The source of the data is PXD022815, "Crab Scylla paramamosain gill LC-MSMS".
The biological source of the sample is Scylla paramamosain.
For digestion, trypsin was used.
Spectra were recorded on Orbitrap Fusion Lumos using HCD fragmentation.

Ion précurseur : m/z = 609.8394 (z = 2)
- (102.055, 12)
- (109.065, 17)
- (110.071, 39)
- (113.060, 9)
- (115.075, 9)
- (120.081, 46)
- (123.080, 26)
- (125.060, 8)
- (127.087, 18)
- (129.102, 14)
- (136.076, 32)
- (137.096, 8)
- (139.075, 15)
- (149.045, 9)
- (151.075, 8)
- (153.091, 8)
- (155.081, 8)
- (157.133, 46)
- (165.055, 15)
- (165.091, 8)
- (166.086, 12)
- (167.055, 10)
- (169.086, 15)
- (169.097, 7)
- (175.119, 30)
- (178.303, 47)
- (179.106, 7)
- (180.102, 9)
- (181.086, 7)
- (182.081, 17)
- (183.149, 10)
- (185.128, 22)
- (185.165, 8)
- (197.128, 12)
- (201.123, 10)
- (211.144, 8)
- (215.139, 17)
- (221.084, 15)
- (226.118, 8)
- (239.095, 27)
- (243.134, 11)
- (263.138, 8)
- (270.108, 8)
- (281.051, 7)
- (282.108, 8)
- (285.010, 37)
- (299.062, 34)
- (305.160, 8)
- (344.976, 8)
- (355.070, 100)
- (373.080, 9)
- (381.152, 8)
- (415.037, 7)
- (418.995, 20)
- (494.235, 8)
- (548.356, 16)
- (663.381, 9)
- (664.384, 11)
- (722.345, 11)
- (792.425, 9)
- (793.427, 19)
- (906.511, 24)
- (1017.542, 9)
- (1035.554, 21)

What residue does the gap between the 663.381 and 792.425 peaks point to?
Difference 129.044, in line with glutamate (E) (residue mass 129.043).

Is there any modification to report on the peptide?
No, none.

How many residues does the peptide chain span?
A total of 10 residues.

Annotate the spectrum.
- 102.055: immonium E
- 120.081: immonium F
- 157.133: a_2
- 175.119: y_1
- 185.128: b_2
- 305.160: y_2-NH3
- 548.356: y_4
- 663.381: y_5
- 792.425: y_6

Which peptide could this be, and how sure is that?
- ALELEDILFR	confident, 99%

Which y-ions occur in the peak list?
y1, y4, y5 and y6.

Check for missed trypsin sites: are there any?
No, none.

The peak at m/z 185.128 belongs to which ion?
At m/z 185.128: b_2, corresponding to the first 2 residues (AL), charge 1+.

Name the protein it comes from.
Venom dipeptidyl peptidase 4 (O3P69_001205, A0AAW0UPG6), residues 801 to 810.